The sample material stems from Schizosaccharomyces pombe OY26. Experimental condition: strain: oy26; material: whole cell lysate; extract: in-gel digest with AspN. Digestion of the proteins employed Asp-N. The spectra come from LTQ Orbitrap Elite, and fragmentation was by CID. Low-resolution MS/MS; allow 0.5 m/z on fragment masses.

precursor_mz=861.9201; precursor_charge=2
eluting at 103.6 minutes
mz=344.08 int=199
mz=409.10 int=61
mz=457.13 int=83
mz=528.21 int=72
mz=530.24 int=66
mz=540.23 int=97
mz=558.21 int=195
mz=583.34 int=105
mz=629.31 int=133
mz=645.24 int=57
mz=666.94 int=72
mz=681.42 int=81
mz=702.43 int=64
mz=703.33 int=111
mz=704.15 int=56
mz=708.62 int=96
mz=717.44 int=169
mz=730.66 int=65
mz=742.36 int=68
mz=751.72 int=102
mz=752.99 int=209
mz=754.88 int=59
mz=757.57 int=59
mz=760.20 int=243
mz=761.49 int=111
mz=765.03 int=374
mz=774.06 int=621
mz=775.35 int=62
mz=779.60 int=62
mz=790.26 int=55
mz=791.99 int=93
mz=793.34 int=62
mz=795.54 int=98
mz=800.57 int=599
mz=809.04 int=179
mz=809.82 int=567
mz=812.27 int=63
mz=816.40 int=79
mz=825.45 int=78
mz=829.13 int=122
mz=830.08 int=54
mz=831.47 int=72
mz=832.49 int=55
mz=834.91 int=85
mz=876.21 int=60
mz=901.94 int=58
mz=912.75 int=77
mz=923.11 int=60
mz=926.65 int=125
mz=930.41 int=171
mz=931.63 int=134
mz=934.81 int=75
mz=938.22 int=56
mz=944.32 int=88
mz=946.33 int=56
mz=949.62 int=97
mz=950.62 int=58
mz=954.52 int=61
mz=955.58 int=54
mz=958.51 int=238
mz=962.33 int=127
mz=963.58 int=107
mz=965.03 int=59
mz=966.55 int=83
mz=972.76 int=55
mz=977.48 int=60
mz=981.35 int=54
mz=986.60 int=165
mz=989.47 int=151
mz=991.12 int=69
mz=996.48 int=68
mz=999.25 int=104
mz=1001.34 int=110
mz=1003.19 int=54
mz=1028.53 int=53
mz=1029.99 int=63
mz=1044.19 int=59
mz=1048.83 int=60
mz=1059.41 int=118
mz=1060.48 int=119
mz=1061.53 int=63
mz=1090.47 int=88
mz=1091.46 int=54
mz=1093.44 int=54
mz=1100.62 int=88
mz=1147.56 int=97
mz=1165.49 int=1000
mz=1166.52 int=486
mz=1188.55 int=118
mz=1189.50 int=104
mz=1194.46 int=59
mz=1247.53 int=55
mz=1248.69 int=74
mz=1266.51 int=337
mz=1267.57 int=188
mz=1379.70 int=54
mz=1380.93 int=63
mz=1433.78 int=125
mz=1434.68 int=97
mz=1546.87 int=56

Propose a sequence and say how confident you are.
DEVLTPDSSRFWLAS (almost certain)

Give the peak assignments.
344.08: b(3)
457.13: b(4)
530.24: a(5)
540.23: b(5)-H2O
558.21: b(5)
583.34: y(10)++
681.42: y(12)-H2O++
717.44: b(12)++
765.03: b(13)-H2O++
774.06: b(13)++
795.54: y(14)-H2O++
800.57: b(14)-H2O++
809.82: b(14)++
944.32: b(9)
1165.49: y(10)
1166.52: y(10) iso1
1247.53: b(11)
1266.51: y(11)
1267.57: y(11) iso1
1379.70: y(12)

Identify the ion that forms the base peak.
The m/z 1165.49 peak is y(10), meaning the last 10 residues (PDSSRFWLAS), charge 1+.

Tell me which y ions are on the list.
y10, y11 and y12.

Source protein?
Phosphoribosylaminoimidazole-succinocarboxamide synthase (ade7, Q9UUB4), residues 226 to 240.